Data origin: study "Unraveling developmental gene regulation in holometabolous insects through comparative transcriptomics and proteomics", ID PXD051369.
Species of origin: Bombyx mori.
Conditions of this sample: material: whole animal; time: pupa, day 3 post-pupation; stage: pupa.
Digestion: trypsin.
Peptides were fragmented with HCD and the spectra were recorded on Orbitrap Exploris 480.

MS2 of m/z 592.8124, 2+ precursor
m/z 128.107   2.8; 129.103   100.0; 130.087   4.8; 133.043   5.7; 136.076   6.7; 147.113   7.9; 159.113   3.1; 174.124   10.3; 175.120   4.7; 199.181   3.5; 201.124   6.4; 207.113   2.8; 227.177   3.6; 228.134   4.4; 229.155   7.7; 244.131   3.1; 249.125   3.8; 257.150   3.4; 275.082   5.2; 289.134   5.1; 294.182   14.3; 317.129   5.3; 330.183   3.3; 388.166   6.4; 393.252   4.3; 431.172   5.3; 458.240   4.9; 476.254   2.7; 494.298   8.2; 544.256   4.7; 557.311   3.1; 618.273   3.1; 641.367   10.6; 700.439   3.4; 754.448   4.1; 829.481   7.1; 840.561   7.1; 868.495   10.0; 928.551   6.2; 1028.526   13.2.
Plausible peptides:
  [+57.0215]-VC[+57.0215]NIFTVFK | 90%
Formula: C55H85N13O14S; Calculated monoisotopic mass: 1183.6060 Da; Error: +3.6 ppm; Share of listed intensity explained: 72%; Bond coverage: 8 of 8
Interpreted peaks:
a1	129.103
y1-17	130.087
immonium C(cam)	133.043
y1	147.113
internal TV	201.124
internal NI	228.134
internal FT	249.125
internal C[+57.0215]N	275.082
a2	289.134
y2	294.182
b2	317.129
internal C[+57.0215]NI	388.166
y3	393.252
b3	431.172
internal NIFT	476.254
y4	494.298
b4	544.256
y5	641.367
y6	754.448
y7	868.495
y8	1028.526